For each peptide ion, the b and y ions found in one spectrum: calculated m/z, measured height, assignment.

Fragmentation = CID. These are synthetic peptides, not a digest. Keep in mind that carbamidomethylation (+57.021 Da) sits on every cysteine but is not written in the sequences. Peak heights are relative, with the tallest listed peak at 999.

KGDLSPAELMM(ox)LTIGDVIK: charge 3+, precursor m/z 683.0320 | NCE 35
260.197 / 71 [y2]
359.265 / 48 [y3]
414.235 / 48 [b4]
456.245 / 95 [b9++]
474.292 / 500 [y4]
501.267 / 166 [b5]
503.286 / 143 [y9++]
521.766 / 119 [b10++]
531.314 / 999 [y5]
568.806 / 143 [y10++]
595.283 / 476 [b11++]
598.320 / 24 [b6]
625.348 / 71 [y11++]
644.398 / 476 [y6]
651.825 / 476 [b12++]
669.357 / 48 [b7]
702.349 / 309 [b13++]
745.445 / 547 [y7]
758.891 / 190 [b14++]
773.915 / 71 [y14++]
787.402 / 500 [b15++]
798.399 / 190 [b8]
844.915 / 166 [b16++]
858.529 / 238 [y8]
894.450 / 380 [b17++]
911.483 / 285 [b9]
950.992 / 738 [b18++]
1005.565 / 214 [y9]
1042.524 / 95 [b10]
1136.605 / 48 [y10]
1189.559 / 48 [b11]

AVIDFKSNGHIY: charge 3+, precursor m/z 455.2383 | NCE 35
171.113 / 320 [b2]
284.197 / 50 [b3]
295.165 / 20 [y2]
399.224 / 470 [b4]
409.711 / 20 [y7++]
432.224 / 60 [y3]
483.246 / 470 [y8++]
540.759 / 999 [y9++]
597.301 / 859 [y10++]
646.835 / 80 [y11++]
690.321 / 30 [y6]

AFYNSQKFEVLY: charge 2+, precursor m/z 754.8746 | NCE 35
295.165 / 220 [y2]
382.176 / 20 [b3]
394.234 / 30 [y3]
493.740 / 10 [b8++]
496.219 / 30 [b4]
523.276 / 20 [y4]
558.261 / 160 [b9++]
583.251 / 30 [b5]
607.796 / 949 [b10++]
645.822 / 60 [y10++]
664.338 / 999 [b11++]
670.345 / 30 [y5]
711.310 / 100 [b6]
719.356 / 40 [y11++]
798.440 / 60 [y6]
839.405 / 50 [b7]
926.498 / 30 [y7]
986.473 / 50 [b8]
1013.530 / 40 [y8]
1115.516 / 170 [b9]
1127.573 / 30 [y9]
1214.584 / 609 [b10]
1327.668 / 40 [b11]

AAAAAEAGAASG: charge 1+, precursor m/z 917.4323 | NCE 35
433.204 / 20 [y6]
485.235 / 50 [b6]
556.273 / 90 [b7]
562.247 / 30 [y7]
613.294 / 160 [b8]
684.331 / 619 [b9]
755.368 / 999 [b10]
775.358 / 20 [y10]
842.400 / 869 [b11]

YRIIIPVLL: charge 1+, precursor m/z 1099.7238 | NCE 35
320.172 / 51 [b2]
433.256 / 89 [b3]
441.307 / 152 [y4]
546.340 / 139 [b4]
554.391 / 51 [y5]
659.424 / 544 [b5]
667.475 / 139 [y6]
756.477 / 38 [b6]
780.559 / 405 [y7]
855.545 / 619 [b7]
936.660 / 13 [y8]
968.629 / 999 [b8]

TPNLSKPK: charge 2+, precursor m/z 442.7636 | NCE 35
147.113 / 70 [y1]
199.108 / 338 [b2]
230.150 / 28 [y4++]
244.166 / 366 [y2]
286.692 / 42 [y5++]
313.151 / 127 [b3]
321.184 / 56 [b6++]
343.713 / 380 [y6++]
369.711 / 98 [b7++]
372.261 / 141 [y3]
392.240 / 999 [y7++]
426.235 / 816 [b4]
459.293 / 591 [y4]
513.267 / 239 [b5]
572.377 / 225 [y5]
641.362 / 295 [b6]
686.420 / 492 [y6]
738.414 / 84 [b7]
783.472 / 28 [y7]

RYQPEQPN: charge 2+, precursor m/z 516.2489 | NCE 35
230.114 / 579 [y2]
320.172 / 30 [b2]
358.172 / 50 [y3]
401.696 / 40 [b6++]
448.230 / 609 [b3]
450.222 / 70 [b7++]
487.215 / 10 [y4]
584.267 / 589 [y5]
674.326 / 110 [b5]
712.326 / 10 [y6]
802.384 / 999 [b6]

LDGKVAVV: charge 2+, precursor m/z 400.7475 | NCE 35
118.086 / 100 [y1]
217.155 / 90 [y2]
229.118 / 190 [b2]
286.140 / 869 [b3]
286.692 / 50 [y6++]
342.208 / 140 [b7++]
387.260 / 30 [y4]
414.235 / 20 [b4]
515.355 / 30 [y5]
572.377 / 120 [y6]
584.340 / 150 [b6]
683.409 / 999 [b7]

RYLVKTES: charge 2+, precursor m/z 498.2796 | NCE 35
235.092 / 37 [y2]
320.172 / 25 [b2]
330.713 / 12 [b5++]
336.140 / 87 [y3]
381.237 / 125 [b6++]
433.256 / 150 [b3]
445.758 / 649 [b7++]
464.235 / 125 [y4]
532.324 / 612 [b4]
563.304 / 37 [y5]
660.419 / 999 [b5]
761.467 / 137 [b6]
839.451 / 25 [y7]

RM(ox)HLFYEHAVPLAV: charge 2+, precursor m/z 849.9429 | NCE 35
399.260 / 350 [y4]
441.203 / 20 [b3]
497.234 / 20 [b7++]
498.329 / 100 [y5]
499.769 / 10 [y9++]
554.287 / 20 [b4]
565.764 / 60 [b8++]
569.366 / 90 [y6]
601.282 / 330 [b9++]
629.845 / 30 [y11++]
650.816 / 569 [b10++]
698.375 / 10 [y12++]
699.343 / 60 [b11++]
701.355 / 50 [b5]
706.425 / 50 [y7]
755.885 / 300 [b12++]
771.892 / 20 [y13++]
791.403 / 599 [b13++]
835.467 / 30 [y8]
864.419 / 20 [b6]
993.461 / 60 [b7]
998.531 / 20 [y9]
1130.520 / 70 [b8]
1145.599 / 30 [y10]
1201.557 / 120 [b9]
1300.625 / 999 [b10]
1395.742 / 20 [y12]

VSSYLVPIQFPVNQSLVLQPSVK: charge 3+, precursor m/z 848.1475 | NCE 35
430.266 / 50 [y4]
550.287 / 50 [b5]
558.325 / 30 [y5]
649.356 / 180 [b6]
671.409 / 40 [y6]
704.912 / 30 [y13++]
746.408 / 10 [b7]
770.477 / 40 [y7]
778.446 / 60 [y14++]
883.561 / 20 [y8]
947.543 / 999 [y17++]
970.593 / 20 [y9]
987.551 / 20 [b9]
997.078 / 30 [y18++]
1053.620 / 10 [y19++]
1098.652 / 10 [y10]
1134.619 / 20 [b10]
1135.151 / 10 [y20++]